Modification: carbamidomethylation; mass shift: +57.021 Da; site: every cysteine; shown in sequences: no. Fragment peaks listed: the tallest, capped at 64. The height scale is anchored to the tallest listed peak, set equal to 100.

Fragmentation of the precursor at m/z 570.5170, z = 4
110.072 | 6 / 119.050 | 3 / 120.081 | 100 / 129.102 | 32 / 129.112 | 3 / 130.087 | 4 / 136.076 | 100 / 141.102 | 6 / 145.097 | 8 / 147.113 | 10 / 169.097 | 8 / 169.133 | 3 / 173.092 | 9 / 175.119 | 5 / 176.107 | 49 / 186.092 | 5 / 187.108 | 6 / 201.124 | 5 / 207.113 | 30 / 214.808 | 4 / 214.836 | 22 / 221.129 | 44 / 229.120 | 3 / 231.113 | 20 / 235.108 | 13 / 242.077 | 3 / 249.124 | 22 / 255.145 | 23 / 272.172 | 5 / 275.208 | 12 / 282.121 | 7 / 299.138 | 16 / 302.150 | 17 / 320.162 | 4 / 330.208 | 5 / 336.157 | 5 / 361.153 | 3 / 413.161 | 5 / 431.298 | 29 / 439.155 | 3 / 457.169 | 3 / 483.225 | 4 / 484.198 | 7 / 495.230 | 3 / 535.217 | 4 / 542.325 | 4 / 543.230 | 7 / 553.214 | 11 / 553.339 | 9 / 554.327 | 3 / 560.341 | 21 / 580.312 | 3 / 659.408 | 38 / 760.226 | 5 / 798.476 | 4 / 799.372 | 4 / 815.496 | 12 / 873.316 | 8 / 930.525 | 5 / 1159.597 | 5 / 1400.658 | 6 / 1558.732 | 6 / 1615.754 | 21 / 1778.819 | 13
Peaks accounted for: 147.113 -> y1, 275.208 -> y2, 431.298 -> y4, 560.341 -> y5, 659.408 -> y6, 330.208 -> y6(2+), 815.496 -> y8, 930.525 -> y9, 1159.597 -> y12, 249.124 -> b2, 320.162 -> b3, 483.225 -> b4, 129.102 -> y1-H2O, 130.087 -> y1-NH3, 542.325 -> y5-H2O, 798.476 -> y8-NH3, 1400.658 -> y15-H2O, 1558.732 -> y17-H2O, 1615.754 -> y18-H2O, 1778.819 -> y19-H2O, 231.113 -> b2-H2O, 302.150 -> b3-H2O, 221.129 -> a2, 145.097 -> internal TA-CO, 173.092 -> internal TA, 201.124 -> internal VE-CO, 207.113 -> internal AY-CO, 229.120 -> internal VE, 235.108 -> internal AY, 336.157 -> internal TAY, 120.081 -> imm. F, 136.076 -> imm. Y
What it could be:
1. FTAYYGGTGSDGGDDGVVEGVKK	very high
Modifications: none; Theoretical neutral mass: 2278.0390 Da; Precursor error: -0.0 ppm; Share of listed intensity explained: 71%; Bond coverage: 11 of 22; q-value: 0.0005; Precursor neutral mass: 2278.039 Da; Order not fixed by the main ion series: F1-T2, Y5-D11, G12-D14, G16-V17, G20-V21

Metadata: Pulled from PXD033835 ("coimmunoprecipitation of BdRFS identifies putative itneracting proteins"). The specimen is from Brachypodium distachyon. Conditions of this sample: material: leaf; health: healthy; extract: co-immunoprecipitation eluate, in-gel trypsin digest. The peptides come from proteins digested with trypsin. Measurements were performed with Q Exactive HF as the instrument. The software merged each recognised isotope cluster into one peak at charge 1.